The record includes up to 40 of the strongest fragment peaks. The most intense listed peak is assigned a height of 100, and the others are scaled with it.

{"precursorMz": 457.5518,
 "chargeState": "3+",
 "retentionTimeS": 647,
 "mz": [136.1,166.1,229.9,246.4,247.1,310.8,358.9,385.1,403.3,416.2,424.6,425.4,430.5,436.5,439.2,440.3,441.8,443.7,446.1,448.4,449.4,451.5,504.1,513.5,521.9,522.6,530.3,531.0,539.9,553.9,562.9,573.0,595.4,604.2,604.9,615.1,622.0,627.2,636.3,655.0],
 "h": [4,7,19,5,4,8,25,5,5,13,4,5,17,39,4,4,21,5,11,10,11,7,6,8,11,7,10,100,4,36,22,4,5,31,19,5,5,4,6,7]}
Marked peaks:
615.1	y5
416.2	y7++
531.0	y9++
604.2	y10++
310.8	b2
539.9	b4
655.0	b5
562.9	b9++
553.9	b9-H2O++
358.9	y3 or y6++
Top candidate: YM(ox)NDDTQKLAR
Probability: 0.99
Mods: oxidation on M2
Monoisotopic mass: 1369.6296 Da
Precursor mass error: +2.9 ppm
Share of listed intensity explained: 48%
Bond coverage: 6 of 10
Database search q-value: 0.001
Protein: Phosphoserine phosphatase (C8U37_11423, A0A2T5IHH9)
Organism: Trichococcus patagoniensis
Residues the ladder does not order: N3-D4, Q7-L9, A10-R11

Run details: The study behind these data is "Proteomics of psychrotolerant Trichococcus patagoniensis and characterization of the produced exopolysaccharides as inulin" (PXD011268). This one is from Trichococcus patagoniensis. Sample conditions: strain: DSM 18806T; material: cells; treatment: growth at 0 °C; extract: French press lysate, in-gel tryptic digest; fraction: gel slice c. Enzyme used for proteolysis: trypsin. Instrument and fragmentation method: LTQ Orbitrap, CID. Low-resolution MS/MS; allow 0.5 m/z on fragment masses.